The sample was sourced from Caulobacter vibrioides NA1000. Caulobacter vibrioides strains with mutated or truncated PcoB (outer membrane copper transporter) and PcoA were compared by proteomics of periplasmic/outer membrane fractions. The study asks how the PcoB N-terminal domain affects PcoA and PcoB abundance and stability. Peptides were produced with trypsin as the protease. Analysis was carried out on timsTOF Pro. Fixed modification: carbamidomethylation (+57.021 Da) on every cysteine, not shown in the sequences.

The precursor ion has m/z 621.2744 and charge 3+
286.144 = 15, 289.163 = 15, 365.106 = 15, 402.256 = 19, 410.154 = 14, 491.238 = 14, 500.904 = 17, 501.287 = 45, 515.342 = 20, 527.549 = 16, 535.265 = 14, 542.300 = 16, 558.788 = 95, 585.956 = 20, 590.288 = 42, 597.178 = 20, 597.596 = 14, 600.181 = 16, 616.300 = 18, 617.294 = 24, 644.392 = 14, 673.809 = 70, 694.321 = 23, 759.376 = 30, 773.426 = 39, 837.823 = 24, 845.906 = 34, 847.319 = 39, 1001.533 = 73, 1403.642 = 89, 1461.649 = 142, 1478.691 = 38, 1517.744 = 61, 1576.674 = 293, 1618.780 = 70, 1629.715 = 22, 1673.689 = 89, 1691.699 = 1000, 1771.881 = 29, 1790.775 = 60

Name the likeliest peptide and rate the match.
{"AVDDDDDDVEEELARR": 0.99}

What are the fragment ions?
b3 286.144, y3 402.256, y4 515.342, y9++ 558.788, y15+++ 597.596, y10++ 616.300, y5 644.392, y11++ 673.809, y6 773.426, y8 1001.533, y12 1461.649, y13 1576.674, y14-H2O 1673.689, y14 1691.699, y15 1790.775